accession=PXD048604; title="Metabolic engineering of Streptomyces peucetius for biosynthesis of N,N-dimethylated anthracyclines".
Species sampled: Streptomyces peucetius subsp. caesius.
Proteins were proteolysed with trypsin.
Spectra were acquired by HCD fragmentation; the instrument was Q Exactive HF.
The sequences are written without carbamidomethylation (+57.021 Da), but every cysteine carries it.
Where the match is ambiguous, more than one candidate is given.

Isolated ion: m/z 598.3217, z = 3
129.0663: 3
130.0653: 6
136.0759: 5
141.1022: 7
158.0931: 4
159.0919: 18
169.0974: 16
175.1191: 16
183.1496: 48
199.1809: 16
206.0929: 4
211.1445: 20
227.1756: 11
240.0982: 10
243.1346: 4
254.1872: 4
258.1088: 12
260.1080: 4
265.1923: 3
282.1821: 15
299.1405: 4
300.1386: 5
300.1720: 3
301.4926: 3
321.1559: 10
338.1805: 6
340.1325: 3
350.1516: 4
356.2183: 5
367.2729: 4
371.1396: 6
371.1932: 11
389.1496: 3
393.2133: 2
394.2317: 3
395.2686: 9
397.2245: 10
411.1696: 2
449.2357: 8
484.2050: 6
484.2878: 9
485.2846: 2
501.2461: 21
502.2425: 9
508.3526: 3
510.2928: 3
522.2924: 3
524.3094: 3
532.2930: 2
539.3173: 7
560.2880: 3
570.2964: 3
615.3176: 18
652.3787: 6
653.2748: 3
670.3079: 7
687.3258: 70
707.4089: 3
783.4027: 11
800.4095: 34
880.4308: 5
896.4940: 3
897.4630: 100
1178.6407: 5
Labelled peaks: immonium Y at 136.0759 | PA-28 internal at 141.1022 | y1-17 at 158.0931 | immonium W at 159.0919 | PA internal at 169.0974 | y1 at 175.1191 | IP-28 internal at 183.1496 | a2 at 199.1809 | IP internal at 211.1445 | b2 at 227.1756 | EQ-18 internal at 240.0982 | LE internal at 243.1346 | EQ internal at 258.1088 | QM internal at 260.1080 | PAI internal at 282.1821 | MPA internal at 300.1386 | LW internal at 300.1720 | y2-17 at 321.1559 | y2 at 338.1805 | WY internal at 350.1516 | b3 at 356.2183 | EQM-18 internal at 371.1396 | LEQ internal at 371.1932 | EQM internal at 389.1496 | AIPL internal at 395.2686 | PLW internal at 397.2245 | y6^2 at 449.2357 | y3 at 501.2461 | PLWY internal at 560.2880 | b5 at 615.3176 | y4 at 687.3258 | b7 at 783.4027 | y5 at 800.4095 | y6-17 at 880.4308 | b8 at 896.4940 | y6 at 897.4630 | y9 at 1178.6407
Sequence: LLEQMPAIPLWYYR
P(correct): 99%
Competing matches: nothing close
Mods: none; Molecular formula: C87H129N19O20S; Monoisotopic mass: 1791.9382 Da; Mass error: +2.8 ppm; Intensity explained: 83%; Bonds covered: 10 of 13; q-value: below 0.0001; Observed mass: 1791.943 Da; Order taken from the database: Q4-M5, P6-A7